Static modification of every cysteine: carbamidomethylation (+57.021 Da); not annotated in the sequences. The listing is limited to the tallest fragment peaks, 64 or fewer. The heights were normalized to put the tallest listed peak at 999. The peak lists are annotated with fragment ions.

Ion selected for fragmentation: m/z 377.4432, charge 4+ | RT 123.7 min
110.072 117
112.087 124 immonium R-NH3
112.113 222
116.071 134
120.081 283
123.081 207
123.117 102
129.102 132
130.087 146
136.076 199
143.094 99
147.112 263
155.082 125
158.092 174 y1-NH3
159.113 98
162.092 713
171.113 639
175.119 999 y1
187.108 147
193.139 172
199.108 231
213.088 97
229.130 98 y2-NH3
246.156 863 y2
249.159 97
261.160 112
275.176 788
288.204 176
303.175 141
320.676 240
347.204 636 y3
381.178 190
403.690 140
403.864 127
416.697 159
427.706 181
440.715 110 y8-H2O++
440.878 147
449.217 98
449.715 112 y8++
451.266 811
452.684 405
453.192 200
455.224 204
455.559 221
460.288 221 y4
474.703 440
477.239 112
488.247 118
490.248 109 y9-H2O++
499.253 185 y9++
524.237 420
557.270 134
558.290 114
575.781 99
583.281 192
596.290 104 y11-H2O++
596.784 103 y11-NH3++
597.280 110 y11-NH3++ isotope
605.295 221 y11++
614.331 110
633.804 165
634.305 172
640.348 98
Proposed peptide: VPTPDVSVVDLTAR and a calcium ion in place of two protons (+37.947 Da), position not fixed by the fragments
Conf.: strong
Measured neutral mass: 1505.744 Da

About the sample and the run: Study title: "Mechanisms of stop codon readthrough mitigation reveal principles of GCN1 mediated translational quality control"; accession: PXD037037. Species listed for the study: Caenorhabditis elegans and Homo sapiens. Digested with trypsin. Fragmentation: HCD; instrument: Q Exactive HF.